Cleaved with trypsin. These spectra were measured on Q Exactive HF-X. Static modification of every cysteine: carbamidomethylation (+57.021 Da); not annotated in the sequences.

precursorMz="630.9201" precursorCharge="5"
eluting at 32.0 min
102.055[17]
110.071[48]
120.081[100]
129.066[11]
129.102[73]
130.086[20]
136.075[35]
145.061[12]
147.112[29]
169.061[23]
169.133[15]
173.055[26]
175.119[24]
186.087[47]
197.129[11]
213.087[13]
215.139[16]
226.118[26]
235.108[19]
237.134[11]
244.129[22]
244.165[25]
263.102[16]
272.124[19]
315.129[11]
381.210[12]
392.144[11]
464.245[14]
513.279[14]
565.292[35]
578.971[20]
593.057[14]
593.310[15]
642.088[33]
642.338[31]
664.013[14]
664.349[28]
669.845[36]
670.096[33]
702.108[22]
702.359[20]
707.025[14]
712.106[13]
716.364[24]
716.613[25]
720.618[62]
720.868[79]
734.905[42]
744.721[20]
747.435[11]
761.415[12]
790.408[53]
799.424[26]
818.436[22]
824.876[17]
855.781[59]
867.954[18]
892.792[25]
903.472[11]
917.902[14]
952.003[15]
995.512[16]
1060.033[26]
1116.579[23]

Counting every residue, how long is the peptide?
Its length is 29 residues.

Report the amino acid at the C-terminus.
R (arginine).

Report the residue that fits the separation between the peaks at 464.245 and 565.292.
Observed 101.047, residue mass 101.048, matched to threonine (T).

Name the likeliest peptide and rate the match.
- DGVGQEPVHLESPAHEHRFPLGPVTSTTR, 99%

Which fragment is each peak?
175.12 = y1, 464.25 = y4, 565.29 = y5, 761.42 = y7, 381.21 = y7^2+, 818.44 = y8, 734.91 = y13^2+, 799.42 = y14^2+, 867.95 = y15^2+, 578.97 = y15^3+, 903.47 = y16^2+, 952.00 = y17^2+, 995.51 = y18^2+, 664.01 = y18^3+, 1060.03 = y19^2+, 707.03 = y19^3+, 1116.58 = y20^2+, 744.72 = y20^3+, 790.41 = y21^3+, 855.78 = y23^3+, 173.06 = b2, 272.12 = b3, 145.06 = a2, 244.13 = a3, 169.13 = internal PV-CO, 186.09 = internal GQ, 197.13 = internal PV, 237.13 = internal VH, 315.13 = internal GQE, 102.06 = imm(E), 110.07 = imm(H), 120.08 = imm(F), 664.35 = y18^3+ 13C

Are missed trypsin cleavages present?
The number of missed sites is 1: after R18.

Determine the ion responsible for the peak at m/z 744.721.
Identity of m/z 744.721: y20^3+ - the last 20 residues (LESPAHEHRFPLGPVTSTTR), charge 3+.